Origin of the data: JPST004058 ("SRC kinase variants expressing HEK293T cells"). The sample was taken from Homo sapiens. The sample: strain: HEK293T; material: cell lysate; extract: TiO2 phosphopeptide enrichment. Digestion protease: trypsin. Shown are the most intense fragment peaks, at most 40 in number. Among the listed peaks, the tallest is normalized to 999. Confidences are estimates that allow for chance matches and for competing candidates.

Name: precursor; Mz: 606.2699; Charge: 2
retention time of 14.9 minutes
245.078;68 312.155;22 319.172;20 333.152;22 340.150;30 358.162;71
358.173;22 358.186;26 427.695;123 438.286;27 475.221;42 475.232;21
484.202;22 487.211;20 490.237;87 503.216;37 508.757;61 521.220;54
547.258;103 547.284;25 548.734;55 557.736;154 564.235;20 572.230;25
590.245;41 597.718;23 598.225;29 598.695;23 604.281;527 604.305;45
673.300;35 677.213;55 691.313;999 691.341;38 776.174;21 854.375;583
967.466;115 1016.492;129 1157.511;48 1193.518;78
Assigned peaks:
* 319.172 = y(3)
* 490.237 = y(6)
* 547.258 = y(7)
* 604.281 = y(8)
* 691.313 = y(9)
* 854.375 = y(10)
* 427.695 = y(10) 2+
* 967.466 = y(11)
* 245.078 = b(2)
* 358.162 = b(3)
* 521.220 = b(4)
* 358.186 = y(4)-H2O
* 673.300 = y(9)-H2O
* 475.232 = y(11)-H2O 2+
* 340.150 = b(3)-H2O
* 503.216 = b(4)-H2O
* 590.245 = b(5)-H2O
Best hit: EDIYSGGGGGGSR (confidence 99%)
Formula: C48H74N16O21
Theoretical neutral mass: 1210.5214 Da
Share of listed intensity explained: 75%
Cleavages seen: 7 of 12
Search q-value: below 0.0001
Stretches of unproven order: E1-D2, G11-R13